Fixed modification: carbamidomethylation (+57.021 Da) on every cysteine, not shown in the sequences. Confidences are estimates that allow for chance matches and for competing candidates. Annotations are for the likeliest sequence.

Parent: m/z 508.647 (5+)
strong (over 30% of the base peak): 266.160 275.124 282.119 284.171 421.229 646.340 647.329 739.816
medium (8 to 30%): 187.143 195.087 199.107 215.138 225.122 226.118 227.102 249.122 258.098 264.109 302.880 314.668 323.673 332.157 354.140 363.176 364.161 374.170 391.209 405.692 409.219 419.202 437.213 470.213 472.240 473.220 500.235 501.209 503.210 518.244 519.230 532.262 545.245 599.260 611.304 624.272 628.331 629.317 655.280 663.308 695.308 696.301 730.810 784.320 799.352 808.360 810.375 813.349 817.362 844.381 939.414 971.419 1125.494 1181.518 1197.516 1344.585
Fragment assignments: 284.171 y2 +HK, 421.229 y3 +H, 646.340 y5 +PQ, 323.673 y5^2+, 437.213 b4, 663.308 b6 +PE, 332.157 b6^2+, 810.375 b7 +F, 405.692 b7^2+, 939.414 b8 +E, 470.213 b8^2+, 1181.518 b11 +AGN, 473.220 b13^3+ +VH, 817.362 b15^2+ +TD, 545.245 b15^3+, 266.160 y2-H2O, 532.262 y4-NH3, 629.317 y5-NH3, 225.122 b2-H2O, 419.202 b4-H2O, 808.360 b15-H2O^2+, 215.138 a2, 409.219 a4, 264.109 int. SGH-H2O, 282.119 int. SGH, 354.140 int. HTD, 363.176 int. PQH, 364.161 int. HPE, 374.170 int. PEF, 500.235 int. PQHH, 501.209 int. HTDF, 503.210 int. PEFE
Proposed peptides:
  (+42.01)-LSGHPEFEAGNVHTDFIPQHHK (40%)
Observed mass: 2538.199 Da

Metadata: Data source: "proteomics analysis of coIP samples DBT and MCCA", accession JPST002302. The analysed material came from Mus musculus. Sample details: treatment: anti-MCCA antibody pull-down. The peptides result from digestion with trypsin. Precursors were fragmented using HCD; instrument: Q Exactive.